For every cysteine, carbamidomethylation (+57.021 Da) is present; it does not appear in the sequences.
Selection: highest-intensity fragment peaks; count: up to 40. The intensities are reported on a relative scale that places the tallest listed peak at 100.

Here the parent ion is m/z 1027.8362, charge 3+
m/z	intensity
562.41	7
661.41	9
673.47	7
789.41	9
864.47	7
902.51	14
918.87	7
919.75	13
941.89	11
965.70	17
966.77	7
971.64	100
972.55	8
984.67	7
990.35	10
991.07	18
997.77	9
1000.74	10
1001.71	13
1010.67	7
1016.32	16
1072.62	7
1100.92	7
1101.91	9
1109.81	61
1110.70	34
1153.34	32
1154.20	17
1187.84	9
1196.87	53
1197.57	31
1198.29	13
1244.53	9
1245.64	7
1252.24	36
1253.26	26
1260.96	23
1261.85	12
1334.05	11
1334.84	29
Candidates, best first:
#1 IGPFFQSSPQLENQYTGDAVLQSYVHR - firm
PTMs: none
Elemental formula: C139H205N37O43
Calculated monoisotopic mass: 3080.4992 Da
Residues whose order the peaks leave open: G2-F4, P9-T16, G17-A19, S23-R27
Annotated peaks:
- b5, 562.41
- y5, 661.41
- y6, 789.41
- b8, 864.47
- y7, 902.51
- b16++, 919.75
- y26+++, 990.35
- y8, 1001.71
- y19++, 1109.81
- y20++, 1153.34
- y10 or y21-H2O++, 1187.84
- y21++, 1196.87
- y11, 1244.53
- y22++, 1260.96
- y23++, 1334.05

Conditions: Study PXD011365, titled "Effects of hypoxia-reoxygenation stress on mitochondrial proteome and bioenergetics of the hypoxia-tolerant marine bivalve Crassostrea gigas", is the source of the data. Organism of origin: Magallana gigas. Sample details: material: gill mitochondria; extract: phosphoprotein-enriched mitochondrial proteins. The peptides come from proteins digested with trypsin. Fragment masses are of low resolution, good to about 0.5 m/z.